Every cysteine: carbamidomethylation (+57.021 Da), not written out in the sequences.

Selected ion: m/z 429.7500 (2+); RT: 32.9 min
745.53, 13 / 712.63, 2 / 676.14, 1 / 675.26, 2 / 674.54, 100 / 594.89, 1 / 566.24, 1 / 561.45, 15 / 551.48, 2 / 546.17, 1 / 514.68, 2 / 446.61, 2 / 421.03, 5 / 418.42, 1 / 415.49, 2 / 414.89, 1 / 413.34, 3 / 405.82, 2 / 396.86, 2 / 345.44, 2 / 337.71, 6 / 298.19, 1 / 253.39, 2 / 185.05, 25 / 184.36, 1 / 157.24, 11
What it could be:
* IAIDEAVK (85%)
Calculated mass: 857.4858 Da | Bonds covered: 4 of 7 | Precursor neutral mass: 857.485 Da
Interpreted peaks: y_5 at 561.45, y_6 at 674.54, y_6(2+) at 337.71, y_7 at 745.53, b_2 at 185.05, b_4 at 413.34, a_2 at 157.24, precursor-H2O(2+) at 421.03

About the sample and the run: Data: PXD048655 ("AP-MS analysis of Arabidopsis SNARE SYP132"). The sample comes from Arabidopsis thaliana. The sample: material: plasma membrane fraction, GFP-trap co-immunoprecipitate. The digest was prepared with trypsin. Acquisition: CID on LTQ Orbitrap Elite. Low-resolution MS/MS; allow 0.5 m/z on fragment masses.